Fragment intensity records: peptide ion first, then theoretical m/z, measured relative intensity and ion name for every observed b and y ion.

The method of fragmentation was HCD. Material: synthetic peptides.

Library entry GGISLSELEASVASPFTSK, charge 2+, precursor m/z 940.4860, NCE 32
(147.11, 0.049) [y1] (228.13, 0.150) [b3] (234.14, 0.099) [y2] (315.17, 0.292) [b4] (335.19, 0.219) [y3] (428.25, 0.042) [b5] (482.26, 0.098) [y4] (579.31, 1.000) [y5] (644.33, 0.076) [b7] (666.35, 0.466) [y6]
(737.38, 0.425) [y7] (757.41, 0.044) [b8] (836.45, 0.153) [y8] (886.45, 0.052) [b9] (923.48, 0.396) [y9] (957.49, 0.035) [b10] (994.52, 0.457) [y10] (1123.56, 0.426) [y11] (1236.65, 0.267) [y12] (1365.69, 0.154) [y13]
(1452.72, 0.304) [y14] (1565.81, 0.039) [y15]

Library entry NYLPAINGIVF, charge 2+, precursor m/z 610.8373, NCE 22
(166.09, 1.000) [y1] (265.15, 0.580) [y2] (278.11, 0.277) [b2] (391.20, 0.528) [b3] (672.37, 0.136) [b6] (830.48, 0.336) [y8] (843.44, 0.308) [b8] (956.52, 0.451) [b9]

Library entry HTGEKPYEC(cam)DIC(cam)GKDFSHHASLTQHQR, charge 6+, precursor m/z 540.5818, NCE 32
(175.12, 0.223) [y1] (220.62, 0.285) [y3^2] (239.11, 0.182) [b2] (284.65, 0.028) [y4^2] (296.14, 0.049) [b3] (303.18, 0.452) [y2] (325.67, 0.039) [b6^2] (335.17, 0.121) [y5^2] (359.86, 1.000) [y9^3] (391.72, 0.081) [y6^2]
(405.54, 0.118) [y10^3] (425.18, 0.081) [b4] (434.55, 0.032) [y11^3] (435.23, 0.199) [y7^2] (440.24, 0.723) [y3] (470.75, 0.501) [y8^2] (483.58, 0.131) [y12^3] (539.28, 0.479) [y9^2] (553.27, 0.078) [b5] (564.62, 0.027) [y14^3]
(568.30, 0.240) [y4] (583.62, 0.109) [y15^3] (607.81, 0.033) [y10^2] (609.25, 0.066) [b10^2] (636.97, 0.145) [y16^3] (651.33, 0.078) [y11^2] (665.79, 0.042) [b11^2] (669.34, 0.249) [y5] (721.31, 0.045) [b18^3] (724.86, 0.052) [y12^2]
(766.35, 0.049) [y19^3] (869.46, 0.184) [y7] (874.93, 0.031) [y15^2] (940.50, 0.133) [y8]

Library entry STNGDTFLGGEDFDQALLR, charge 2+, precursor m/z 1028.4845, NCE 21
(175.12, 0.156) [y1] (189.09, 0.008) [b2] (288.20, 0.114) [y2] (303.13, 0.011) [b3] (360.15, 0.022) [b4] (401.29, 0.108) [y3] (472.32, 0.071) [y4] (475.18, 0.118) [b5] (576.23, 0.096) [b6] (600.38, 0.092) [y5]
(715.41, 0.089) [y6] (723.29, 0.159) [b7] (791.40, 0.037) [y14^2] (836.38, 0.289) [b8] (862.48, 0.083) [y7] (877.42, 0.079) [y16^2] (893.40, 0.081) [b9] (934.44, 0.209) [y17^2] (950.42, 0.028) [b10] (977.51, 0.181) [y8]
(984.97, 0.012) [y18^2] (1079.46, 0.075) [b11] (1106.55, 0.097) [y9] (1163.57, 0.303) [y10] (1194.49, 0.042) [b12] (1220.59, 1.000) [y11] (1333.67, 0.394) [y12] (1341.56, 0.028) [b13] (1456.59, 0.039) [b14] (1480.74, 0.175) [y13]
(1581.79, 0.105) [y14] (1584.64, 0.023) [b15] (1655.68, 0.021) [b16] (1696.82, 0.022) [y15] (1753.84, 0.020) [y16] (1768.77, 0.023) [b17] (1881.85, 0.037) [b18]

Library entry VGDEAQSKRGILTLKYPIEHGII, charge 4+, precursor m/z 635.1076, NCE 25
(132.10, 0.244) [y1] (157.10, 0.137) [b2] (245.19, 0.088) [y2] (272.12, 0.080) [b3] (389.73, 0.236) [y7^2] (401.17, 0.049) [b4] (439.27, 0.067) [y4] (471.26, 0.212) [y8^2] (532.97, 0.056) [b15^3] (535.31, 0.030) [y9^2]
(568.31, 0.038) [y5] (571.30, 0.046) [b11^2] (587.33, 0.472) [b16^3] (619.68, 0.047) [b17^3] (627.84, 0.045) [b12^2] (646.72, 0.042) [y17^3] (678.37, 0.082) [b13^2] (681.39, 0.039) [y6] (689.41, 0.051) [y18^3] (700.39, 0.074) [b19^3]
(713.09, 0.171) [y19^3] (734.91, 0.208) [b14^2] (746.07, 0.166) [b20^3] (756.10, 0.181) [y20^3] (765.08, 0.563) [b21^3] (778.45, 0.439) [y7] (794.44, 0.374) [y21^3] (798.96, 0.371) [b15^2] (802.78, 0.392) [b22^3] (813.45, 1.000) [y22^3]
(880.49, 0.113) [b16^2] (941.51, 0.141) [y8]

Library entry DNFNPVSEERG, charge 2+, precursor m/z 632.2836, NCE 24
(230.08, 0.413) [b2] (232.14, 0.024) [y2] (361.18, 0.052) [y3] (377.15, 0.198) [b3] (387.19, 0.130) [y7^2] (444.21, 0.065) [y8^2] (490.23, 0.057) [y4] (491.19, 0.191) [b4] (517.75, 0.054) [y9^2] (574.77, 0.005) [y10^2]
(577.26, 0.214) [y5] (588.24, 0.020) [b5] (594.77, 0.017) [b10^2] (676.33, 0.053) [y6] (687.31, 0.028) [b6] (773.38, 1.000) [y7] (887.42, 0.304) [y8] (903.38, 0.004) [b8] (1034.49, 0.089) [y9]

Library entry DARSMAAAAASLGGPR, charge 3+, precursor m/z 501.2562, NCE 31
(175.12, 0.373) [y1] (187.07, 0.033) [b2] (272.17, 0.059) [y2] (329.19, 0.188) [y7^2] (329.19, 0.188) [y3] (352.16, 0.098) [b7^2] (386.21, 1.000) [y4] (387.68, 0.258) [b8^2] (423.20, 0.211) [b9^2] (458.72, 0.033) [b10^2]
(471.26, 0.029) [y11^2] (499.30, 0.317) [y5] (561.24, 0.034) [b5] (586.33, 0.913) [y6] (632.28, 0.164) [b6] (657.37, 0.510) [y7] (703.32, 0.444) [b7] (728.40, 0.227) [y8] (774.36, 0.641) [b8] (799.44, 0.082) [y9]
(845.39, 0.280) [b9] (870.48, 0.031) [y10] (916.43, 0.071) [b10] (1003.46, 0.084) [b11]

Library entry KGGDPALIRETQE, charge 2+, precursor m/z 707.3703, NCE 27
(148.06, 0.017) [y1] (186.12, 0.024) [b2] (358.17, 0.854) [b4] (569.81, 0.039) [b11^2] (633.84, 0.124) [b12^2] (639.35, 0.053) [b7] (662.31, 0.062) [y5] (752.43, 0.033) [b8] (775.39, 0.082) [y6] (888.48, 0.050) [y7]
(959.52, 0.031) [y8] (1056.57, 1.000) [y9] (1171.60, 0.019) [y10] (1228.62, 0.038) [y11] (1285.64, 0.142) [y12]

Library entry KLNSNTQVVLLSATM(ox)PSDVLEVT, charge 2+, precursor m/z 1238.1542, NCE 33
(120.07, 0.101) [y1] (219.13, 0.099) [y2] (605.86, 0.176) [b11^2] (649.38, 0.157) [b12^2] (786.41, 0.210) [b7] (857.46, 0.358) [b16^2] (859.44, 0.429) [y8] (885.48, 0.758) [b8] (984.55, 1.000) [b9] (1097.63, 0.974) [b10]
(1210.72, 0.950) [b11]